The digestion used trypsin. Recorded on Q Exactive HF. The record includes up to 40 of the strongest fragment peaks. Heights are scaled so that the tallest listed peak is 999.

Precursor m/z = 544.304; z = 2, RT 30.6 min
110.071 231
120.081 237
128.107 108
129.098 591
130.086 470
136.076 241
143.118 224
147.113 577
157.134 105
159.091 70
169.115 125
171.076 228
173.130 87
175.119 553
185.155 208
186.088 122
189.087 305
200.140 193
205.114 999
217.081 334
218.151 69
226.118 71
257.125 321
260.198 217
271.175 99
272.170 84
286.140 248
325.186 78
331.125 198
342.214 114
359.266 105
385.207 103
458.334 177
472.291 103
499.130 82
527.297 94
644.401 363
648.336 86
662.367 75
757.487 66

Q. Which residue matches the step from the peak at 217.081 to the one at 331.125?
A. Gap 114.044: asparagine (N), residue mass 114.043.

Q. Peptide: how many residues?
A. 10 residues in total.

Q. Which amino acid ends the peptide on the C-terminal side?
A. It is lysine (K).

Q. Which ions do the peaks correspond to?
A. {"147.113": "y1", "260.198": "y2", "359.266": "y3", "458.334": "y4", "644.401": "y6", "757.487": "y7", "217.081": "b2", "331.125": "b3", "130.086": "y1-17", "189.087": "a2", "286.140": "internal GEV", "385.207": "internal GEVV"}

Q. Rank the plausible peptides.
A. TDNLGEVVLK
Probability: 0.99

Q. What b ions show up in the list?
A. b2 and b3.

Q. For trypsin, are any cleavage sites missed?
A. None present.

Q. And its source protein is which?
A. Homoserine dehydrogenase (PFDSM3638_05530, A0A5C0XSD3), residues 283 to 292.